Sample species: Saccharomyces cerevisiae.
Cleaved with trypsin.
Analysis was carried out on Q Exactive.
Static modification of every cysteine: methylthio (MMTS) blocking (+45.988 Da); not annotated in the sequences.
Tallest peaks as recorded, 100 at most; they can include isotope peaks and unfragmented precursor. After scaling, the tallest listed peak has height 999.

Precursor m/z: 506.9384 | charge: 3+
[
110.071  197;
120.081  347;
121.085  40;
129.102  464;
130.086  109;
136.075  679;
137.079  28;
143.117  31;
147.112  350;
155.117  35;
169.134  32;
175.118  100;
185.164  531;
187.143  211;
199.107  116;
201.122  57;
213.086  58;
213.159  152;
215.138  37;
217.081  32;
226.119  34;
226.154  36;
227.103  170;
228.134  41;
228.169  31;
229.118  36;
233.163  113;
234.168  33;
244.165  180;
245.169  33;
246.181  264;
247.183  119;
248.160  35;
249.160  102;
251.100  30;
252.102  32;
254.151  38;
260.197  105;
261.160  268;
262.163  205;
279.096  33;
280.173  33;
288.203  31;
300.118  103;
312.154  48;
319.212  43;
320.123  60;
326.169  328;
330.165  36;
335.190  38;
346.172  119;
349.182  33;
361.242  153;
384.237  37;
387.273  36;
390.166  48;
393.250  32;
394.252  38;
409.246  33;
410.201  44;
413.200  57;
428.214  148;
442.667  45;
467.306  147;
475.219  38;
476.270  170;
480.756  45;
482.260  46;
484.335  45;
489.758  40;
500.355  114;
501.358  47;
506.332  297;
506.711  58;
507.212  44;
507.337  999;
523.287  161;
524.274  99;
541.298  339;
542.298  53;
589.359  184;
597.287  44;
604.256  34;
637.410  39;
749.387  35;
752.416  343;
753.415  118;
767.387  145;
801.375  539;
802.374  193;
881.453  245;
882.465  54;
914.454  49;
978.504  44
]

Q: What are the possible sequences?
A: KSPDLPEYLDTIK (0.99)

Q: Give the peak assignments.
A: [(136.075, "immonium Y"), (129.102, "y1-H2O"), (147.112, "y1"), (752.416, "y6"), (541.298, "b5"), (326.169, "internal-PDL"), (881.453, "y7"), (589.359, "y5"), (476.270, "y4"), (523.287, "b5-H2O"), (361.242, "y3"), (428.214, "b4"), (767.387, "b7"), (753.415, "y6 M+1"), (199.107, "b2-NH3"), (130.086, "y1-NH3"), (260.197, "y2"), (300.118, "internal-SPD"), (524.274, "b5-NH3"), (413.200, "internal-SPDL"), (542.298, "b5 M+1"), (390.166, "internal-PEY"), (312.154, "internal-LDT-H2O"), (480.756, "y8-H2O 2+"), (978.504, "y8"), (410.201, "b4-H2O"), (489.758, "y8 2+"), (330.165, "internal-LDT"), (749.387, "b7-H2O"), (137.079, "immonium Y M+1")]

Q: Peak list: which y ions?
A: y1, y2, y3, y4, y5, y6, y7 and y8.